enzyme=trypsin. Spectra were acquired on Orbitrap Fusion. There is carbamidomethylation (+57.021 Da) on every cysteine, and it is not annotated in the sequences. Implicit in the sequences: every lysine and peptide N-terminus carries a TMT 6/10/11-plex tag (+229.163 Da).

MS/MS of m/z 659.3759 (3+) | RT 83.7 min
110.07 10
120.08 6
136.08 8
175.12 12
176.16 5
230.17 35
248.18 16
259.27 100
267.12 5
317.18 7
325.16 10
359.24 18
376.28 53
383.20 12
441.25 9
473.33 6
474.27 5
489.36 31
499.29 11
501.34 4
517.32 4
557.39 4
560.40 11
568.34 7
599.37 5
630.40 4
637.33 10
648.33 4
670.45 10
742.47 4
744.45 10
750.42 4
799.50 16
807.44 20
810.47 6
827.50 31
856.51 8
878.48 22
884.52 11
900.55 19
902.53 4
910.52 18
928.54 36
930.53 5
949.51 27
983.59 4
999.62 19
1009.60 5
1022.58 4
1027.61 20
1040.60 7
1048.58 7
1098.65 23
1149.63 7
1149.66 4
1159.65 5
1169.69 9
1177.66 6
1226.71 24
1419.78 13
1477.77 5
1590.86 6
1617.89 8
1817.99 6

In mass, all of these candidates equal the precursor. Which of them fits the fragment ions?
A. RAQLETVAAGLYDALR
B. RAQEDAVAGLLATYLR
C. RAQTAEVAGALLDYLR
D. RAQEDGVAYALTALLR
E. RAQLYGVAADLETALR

Best fit: A
Matched b and y ions per candidate: 18 for A, 2 for B, 2 for C, 2 for D and 4 for E.

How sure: 0.99
Ions assigned: 175.12 [y1], 359.24 [y3], 474.27 [y4], 637.33 [y5], 750.42 [y6], 807.44 [y7], 878.48 [y8], 949.51 [y9], 1048.58 [y10], 1149.63 [y11], 1590.86 [y15], 827.50 [b5], 928.54 [b6], 1027.61 [b7], 1098.65 [b8], 1169.69 [b9], 1226.71 [b10], 1617.89 [b13], 568.34 [b3-17], 810.47 [b5-17], 1009.60 [b7-18], 799.50 [a5], 900.55 [a6], 999.62 [a7], 136.08 [imm Y], 230.17 [whole tag]